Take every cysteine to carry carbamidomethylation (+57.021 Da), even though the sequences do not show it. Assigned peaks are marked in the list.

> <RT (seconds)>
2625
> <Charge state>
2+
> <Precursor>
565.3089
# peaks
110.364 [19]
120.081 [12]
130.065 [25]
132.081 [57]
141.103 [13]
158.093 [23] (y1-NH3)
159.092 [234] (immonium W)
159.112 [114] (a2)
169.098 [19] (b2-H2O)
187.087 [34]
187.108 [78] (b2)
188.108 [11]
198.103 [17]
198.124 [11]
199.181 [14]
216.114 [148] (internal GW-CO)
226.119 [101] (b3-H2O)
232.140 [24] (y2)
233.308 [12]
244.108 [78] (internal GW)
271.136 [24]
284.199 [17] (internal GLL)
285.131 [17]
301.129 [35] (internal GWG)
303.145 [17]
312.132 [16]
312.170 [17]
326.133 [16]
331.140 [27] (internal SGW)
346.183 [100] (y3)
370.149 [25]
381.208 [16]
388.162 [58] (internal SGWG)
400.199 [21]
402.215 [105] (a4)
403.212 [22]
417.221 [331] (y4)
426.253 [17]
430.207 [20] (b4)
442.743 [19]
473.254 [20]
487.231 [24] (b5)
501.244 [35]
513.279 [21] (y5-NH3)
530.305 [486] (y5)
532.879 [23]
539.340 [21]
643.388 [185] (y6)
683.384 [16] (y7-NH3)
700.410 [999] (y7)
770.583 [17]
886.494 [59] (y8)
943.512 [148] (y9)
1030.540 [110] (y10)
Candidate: VSGWGLLANGR
Probability correct: 99%
Other candidates: none close
Mods: none
Formula: C50H80N16O14
Intensity explained: 86%
Bonds covered: 9 of 10
Protein: Kallikrein-4 (KLK4, Q9Y5K2)
Protein positions: 150-160
Precursor neutral mass: 1128.603 Da
Order not shown by the fragments: G10-R11

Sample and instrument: Sample source (organism): Homo sapiens. The peptide ions were fragmented by HCD.